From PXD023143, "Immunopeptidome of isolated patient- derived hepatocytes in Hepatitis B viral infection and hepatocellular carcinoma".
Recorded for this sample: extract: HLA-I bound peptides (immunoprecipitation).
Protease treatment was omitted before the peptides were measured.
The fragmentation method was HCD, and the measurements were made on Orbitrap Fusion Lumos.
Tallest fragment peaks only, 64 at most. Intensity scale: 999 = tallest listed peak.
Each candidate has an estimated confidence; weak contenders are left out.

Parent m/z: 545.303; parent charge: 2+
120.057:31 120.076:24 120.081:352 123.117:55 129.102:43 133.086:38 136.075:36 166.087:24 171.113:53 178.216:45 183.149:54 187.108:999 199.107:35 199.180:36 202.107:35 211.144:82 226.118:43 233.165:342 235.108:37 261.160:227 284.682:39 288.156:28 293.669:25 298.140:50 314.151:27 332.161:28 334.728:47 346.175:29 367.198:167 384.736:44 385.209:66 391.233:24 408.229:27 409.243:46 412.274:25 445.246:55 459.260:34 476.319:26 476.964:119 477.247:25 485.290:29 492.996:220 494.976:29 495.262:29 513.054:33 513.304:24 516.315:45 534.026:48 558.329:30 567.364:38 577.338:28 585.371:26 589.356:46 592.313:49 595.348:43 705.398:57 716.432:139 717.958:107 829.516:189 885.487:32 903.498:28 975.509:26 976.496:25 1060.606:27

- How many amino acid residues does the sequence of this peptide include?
  10 residues.

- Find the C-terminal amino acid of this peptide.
  A, that is, alanine.

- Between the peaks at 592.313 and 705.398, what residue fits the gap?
  A difference of 113.085 is observed; it matches leucine or isoleucine (L/I), residue mass 113.084.

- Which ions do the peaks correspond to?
  120.081 imm. F, 171.113 PT-CO internal, 183.149 PL-CO internal, 187.108 y(2), 199.107 PT internal, 211.144 PL internal, 233.165 a(2), 235.108 FS internal, 261.160 b(2), 288.156 y(3), 314.151 FSP-H2O internal, 332.161 FSP internal, 367.198 y(4)-H2O, 385.209 y(4), 408.229 b(3), 409.243 PLPT internal, 445.246 LFSP internal, 477.247 b(4)-H2O, 495.262 b(4), 577.338 y(6)-H2O, 592.313 b(5), 595.348 y(6), 705.398 b(6), 885.487 b(8)-H2O, 903.498 b(8)

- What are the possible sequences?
  FLFSPLPTPA
Conf.: 99%

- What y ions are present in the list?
  y2, y3, y4 and y6.

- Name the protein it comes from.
  Long-chain-fatty-acid--CoA ligase 5 (ACSL5, Q9ULC5), residues 7 to 16.

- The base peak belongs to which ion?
  The signal at m/z 187.108 is annotated y(2): the last 2 residues (PA), charge 1+.

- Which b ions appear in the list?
  b2, b3, b4, b5, b6 and b8.